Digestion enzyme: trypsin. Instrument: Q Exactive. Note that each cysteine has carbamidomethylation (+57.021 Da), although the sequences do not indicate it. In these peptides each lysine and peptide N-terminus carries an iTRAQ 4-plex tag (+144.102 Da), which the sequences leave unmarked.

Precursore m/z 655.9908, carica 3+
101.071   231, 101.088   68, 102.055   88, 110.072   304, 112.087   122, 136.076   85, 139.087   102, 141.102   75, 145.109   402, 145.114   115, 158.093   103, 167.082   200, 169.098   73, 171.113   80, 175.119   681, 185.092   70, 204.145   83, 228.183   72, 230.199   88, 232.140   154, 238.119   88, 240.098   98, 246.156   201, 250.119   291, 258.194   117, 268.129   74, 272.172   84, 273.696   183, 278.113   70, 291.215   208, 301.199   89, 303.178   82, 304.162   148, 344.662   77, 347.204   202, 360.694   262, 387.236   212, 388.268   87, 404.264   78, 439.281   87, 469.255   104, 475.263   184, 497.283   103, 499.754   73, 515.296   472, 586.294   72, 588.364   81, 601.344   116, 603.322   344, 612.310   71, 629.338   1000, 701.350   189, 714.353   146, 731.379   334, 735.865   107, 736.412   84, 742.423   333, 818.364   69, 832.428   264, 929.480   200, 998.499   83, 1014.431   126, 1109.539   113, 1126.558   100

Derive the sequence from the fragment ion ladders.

The 3+ precursor at m/z 655.9908 corresponds to a neutral mass of 1964.951 Da.

Series: y; read from: C-terminus; start: water plus a proton (19.018):
y1 175.119: +156.101 = R
y2 246.156: +71.037 = A
y3 347.204: +101.048 = T
y4 475.263: +128.059 = Q
y5 603.322: +128.059 = Q
y6 731.379: +128.057 = Q
y7 832.428: +101.049 = T
y8 929.480: +97.052 = P
From the last y ion up to MH+: 1036.48 = residues not identified by this step

The b series is read from the N-terminus and starts from a proton (1.007):
b1 258.194: +257.187 = L/I with the terminal +144.10
b2 387.236: +129.042 = E
b3 515.296: +128.060 = Q
b4 629.338: +114.042 = N
b5 742.423: +113.085 = L/I

Given the precursor mass, the b ion at 742.423 and the y ion at 929.480 break bonds that are 295.06 apart: residues not identified by this step

Reading, N- to C-terminus: LEQNL{295.06}PTQQQTAR (unresolved stretches are given as masses). Any L could be I.

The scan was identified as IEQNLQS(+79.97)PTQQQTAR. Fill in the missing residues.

295.06: QS(+79.97), 295.057 by calculation
Peptide mass: 1964.944 Da (calculated).

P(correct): 0.99
Interpreted peaks: {"y1 +R": 175.119, "y2 +A": 246.156, "y3 +T": 347.204, "y4 +Q": 475.263, "y5 +Q": 603.322, "y6 +Q": 731.379, "y7 +T": 832.428, "y8 +P": 929.480, "b1 +I": 258.194, "b2 +E": 387.236, "b3 +Q": 515.296, "b4 +N": 629.338, "b5 +L": 742.423, "y1-17": 158.093, "y5-17": 586.294, "y6-17": 714.353, "y9-98": 998.499, "y9-98^2": 499.754, "y10-98": 1126.558, "b3-18": 497.283, "b4-17": 612.310, "a1": 230.199, "a4": 601.344, "Q immonium": 101.071, "E immonium": 102.055, "R-17 immonium": 112.087, "cleaved tag": 145.109}